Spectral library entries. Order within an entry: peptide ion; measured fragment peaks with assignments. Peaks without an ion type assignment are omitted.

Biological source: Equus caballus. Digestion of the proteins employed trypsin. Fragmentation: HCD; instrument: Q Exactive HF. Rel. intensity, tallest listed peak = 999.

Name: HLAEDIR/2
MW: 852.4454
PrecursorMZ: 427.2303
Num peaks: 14
102.055 30 Imm-E
110.071 770 Imm-H
175.118 174 y1+
223.155 533 a2+
251.150 440 b2+
288.203 999 y2+
304.178 49 b3-H2O+
322.190 61 b3+
403.230 37 y3+
532.278 28 y4+
566.257 176 b5+
603.311 551 y5+
699.374 38 y6-NH3+
716.393 333 y6+
How sure: 0.99

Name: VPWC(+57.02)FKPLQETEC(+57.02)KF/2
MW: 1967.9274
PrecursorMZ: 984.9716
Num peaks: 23
159.092 301 Imm-W
169.134 324 a2+
197.129 332 b2+
294.181 314 y2+
383.208 149 b3+
436.200 147 y3-H2O+
454.213 414 y3+
543.239 260 b4+
591.240 190 int(PWC(+57.02)F)
690.306 202 b5+
719.331 259 int(PWC(+57.02)FK)
818.403 373 b6+
886.916 158 y13++
902.432 166 b14++
935.438 559 y14++
976.468 168 p-NH3++
1133.526 129 y9-H2O+
1151.542 999 y9+
1279.636 328 y10+
1426.699 193 y11+
1515.733 181 b12+
1516.743 185 b12+ iso1
1586.734 227 y12+
How sure: 0.99

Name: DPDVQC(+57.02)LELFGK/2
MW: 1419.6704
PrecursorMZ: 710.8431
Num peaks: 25
185.091 255 a2+
186.125 73 y2-H2O+
187.108 90 y2-NH3+
204.135 265 y2+
213.087 281 b2+
310.104 118 b3-H2O+
328.114 999 b3+
351.204 230 y3+
399.188 193 a4+
403.166 75 int(C(+57.02)LE)
427.182 134 b4+
464.289 138 y4+
516.249 78 int(C(+57.02)LEL)
531.223 57 int(QC(+57.02)LE)
575.326 70 y5-H2O+
593.329 169 y5+
706.419 128 y6+
848.444 76 y7-H2O+
849.429 62 y7-NH3+
866.435 299 y7+
976.501 99 y8-H2O+
977.482 247 y8-NH3+
994.502 426 y8+
1093.567 137 y9+
1208.592 136 y10+
How sure: 0.99